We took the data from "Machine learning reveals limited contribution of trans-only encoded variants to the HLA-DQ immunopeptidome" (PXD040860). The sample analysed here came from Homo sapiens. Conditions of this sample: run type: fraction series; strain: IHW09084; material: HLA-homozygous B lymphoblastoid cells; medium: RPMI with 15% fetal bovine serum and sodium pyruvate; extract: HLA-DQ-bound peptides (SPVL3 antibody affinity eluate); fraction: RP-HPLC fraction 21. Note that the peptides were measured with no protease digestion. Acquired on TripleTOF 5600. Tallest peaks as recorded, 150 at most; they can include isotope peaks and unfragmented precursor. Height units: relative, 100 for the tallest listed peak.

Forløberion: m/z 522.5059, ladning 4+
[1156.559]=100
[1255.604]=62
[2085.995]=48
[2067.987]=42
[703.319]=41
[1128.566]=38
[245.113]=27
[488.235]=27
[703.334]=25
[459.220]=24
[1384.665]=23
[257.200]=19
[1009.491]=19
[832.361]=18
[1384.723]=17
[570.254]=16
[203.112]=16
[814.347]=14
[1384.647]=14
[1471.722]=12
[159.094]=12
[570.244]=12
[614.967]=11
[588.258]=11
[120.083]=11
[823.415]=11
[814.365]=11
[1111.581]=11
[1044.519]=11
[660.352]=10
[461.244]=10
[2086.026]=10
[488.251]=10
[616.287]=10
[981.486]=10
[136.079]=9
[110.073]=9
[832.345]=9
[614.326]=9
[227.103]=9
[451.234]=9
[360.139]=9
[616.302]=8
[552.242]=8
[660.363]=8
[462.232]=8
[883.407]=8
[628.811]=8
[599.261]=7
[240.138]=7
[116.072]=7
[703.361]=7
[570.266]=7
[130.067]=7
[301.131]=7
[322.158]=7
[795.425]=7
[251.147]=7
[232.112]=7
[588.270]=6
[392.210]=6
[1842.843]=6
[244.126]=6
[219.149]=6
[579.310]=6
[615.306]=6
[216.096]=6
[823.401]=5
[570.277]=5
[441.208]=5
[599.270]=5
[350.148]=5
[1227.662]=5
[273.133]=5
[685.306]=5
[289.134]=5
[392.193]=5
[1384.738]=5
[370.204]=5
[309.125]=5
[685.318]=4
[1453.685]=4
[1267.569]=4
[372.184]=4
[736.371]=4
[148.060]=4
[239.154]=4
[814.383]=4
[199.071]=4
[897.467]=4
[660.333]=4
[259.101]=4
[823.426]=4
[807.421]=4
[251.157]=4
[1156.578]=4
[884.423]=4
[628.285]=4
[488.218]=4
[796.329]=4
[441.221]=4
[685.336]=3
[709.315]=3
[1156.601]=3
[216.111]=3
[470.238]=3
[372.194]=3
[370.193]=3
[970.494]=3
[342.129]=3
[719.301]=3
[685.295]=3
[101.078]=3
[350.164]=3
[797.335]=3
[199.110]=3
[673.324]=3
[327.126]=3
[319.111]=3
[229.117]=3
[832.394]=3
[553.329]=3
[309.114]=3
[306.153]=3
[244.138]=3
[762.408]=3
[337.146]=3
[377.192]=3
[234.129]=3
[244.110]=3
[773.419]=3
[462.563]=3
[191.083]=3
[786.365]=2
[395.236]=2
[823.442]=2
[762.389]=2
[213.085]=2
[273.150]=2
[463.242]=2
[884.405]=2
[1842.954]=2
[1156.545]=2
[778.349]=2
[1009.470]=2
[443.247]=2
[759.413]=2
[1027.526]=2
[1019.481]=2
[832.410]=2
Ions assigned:
m/z 703.32: y_6
m/z 1128.57: a_9
m/z 245.11: y_2
m/z 488.24: y_4
m/z 459.22: int SQKD
m/z 1384.67: b_11
m/z 1009.49: b_8
m/z 832.36: y_7
m/z 1471.72: b_12
m/z 159.09: imm. W
m/z 614.97: b_15+++
m/z 120.08: imm. F
m/z 814.37: y_7-H2O
m/z 616.29: y_5
m/z 110.07: imm. H
m/z 227.10: y_2-H2O
m/z 360.14: y_3
m/z 660.36: b_6
m/z 462.23: b_11+++
m/z 795.43: a_7
m/z 392.21: b_4-H2O
m/z 615.31: b_15+++ isotope
m/z 570.28: b_9-NH3++
m/z 599.27: y_5-NH3
m/z 685.32: y_6-H2O
m/z 1453.69: b_12-H2O
m/z 372.18: int QKD
m/z 736.37: b_12++
m/z 148.06: y_1
m/z 823.43: b_7
m/z 1156.58: b_9
m/z 342.13: y_3-H2O
m/z 462.56: b_11+++ isotope
m/z 273.15: b_3
Call: GSKHLHYWFVESQKDPE (confidence 0.99)
Modified residues: none; Elemental formula: C96H135N25O28; Monoisotopic mass: 2085.9908 Da; Precursor error: +1.7 ppm; Explained intensity: 31%; Bond coverage: 12 of 16; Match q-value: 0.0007; From protein: Lysosomal protective protein (CTSA, P10619)